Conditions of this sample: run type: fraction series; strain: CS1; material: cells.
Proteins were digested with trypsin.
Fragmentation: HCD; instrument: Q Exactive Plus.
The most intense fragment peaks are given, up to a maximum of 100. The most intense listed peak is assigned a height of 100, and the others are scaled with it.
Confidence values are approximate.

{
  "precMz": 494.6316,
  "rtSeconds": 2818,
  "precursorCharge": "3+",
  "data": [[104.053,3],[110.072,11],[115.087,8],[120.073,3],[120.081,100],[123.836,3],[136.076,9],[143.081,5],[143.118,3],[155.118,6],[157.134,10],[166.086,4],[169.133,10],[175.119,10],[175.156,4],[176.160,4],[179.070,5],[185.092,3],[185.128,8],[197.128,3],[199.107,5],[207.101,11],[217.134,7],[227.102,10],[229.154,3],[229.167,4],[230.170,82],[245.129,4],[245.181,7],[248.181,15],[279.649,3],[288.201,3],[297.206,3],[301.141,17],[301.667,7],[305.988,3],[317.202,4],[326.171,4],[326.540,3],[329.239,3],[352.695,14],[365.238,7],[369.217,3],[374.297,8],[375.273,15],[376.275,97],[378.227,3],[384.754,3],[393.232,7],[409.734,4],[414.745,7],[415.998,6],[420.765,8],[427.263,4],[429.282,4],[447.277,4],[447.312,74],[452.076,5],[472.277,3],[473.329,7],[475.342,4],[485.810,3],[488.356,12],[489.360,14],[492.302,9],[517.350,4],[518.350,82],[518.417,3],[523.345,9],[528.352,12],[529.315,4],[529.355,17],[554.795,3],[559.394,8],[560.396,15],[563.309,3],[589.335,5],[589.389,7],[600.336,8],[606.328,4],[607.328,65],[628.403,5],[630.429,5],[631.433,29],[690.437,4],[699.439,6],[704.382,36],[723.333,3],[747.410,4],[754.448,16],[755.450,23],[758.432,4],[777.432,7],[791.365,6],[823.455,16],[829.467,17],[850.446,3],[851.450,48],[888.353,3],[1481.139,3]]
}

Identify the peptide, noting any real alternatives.
1. (tmt)-YVDPFLAAK(tmt): 99%

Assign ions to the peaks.
376.275 (y1) | 447.312 (y2) | 518.350 (y3) | 631.433 (y4) | 393.232 (b1) | 492.302 (b2) | 607.328 (b3) | 704.382 (b4) | 851.450 (b5) | 365.238 (a1) | 823.455 (a5) | 115.087 (internal AA-CO) | 143.081 (internal AA) | 157.134 (internal LA-CO) | 185.128 (internal LA) | 217.134 (internal PF-CO) | 245.129 (internal PF) | 120.081 (immonium F) | 136.076 (immonium Y) | 230.170 (cleaved tag)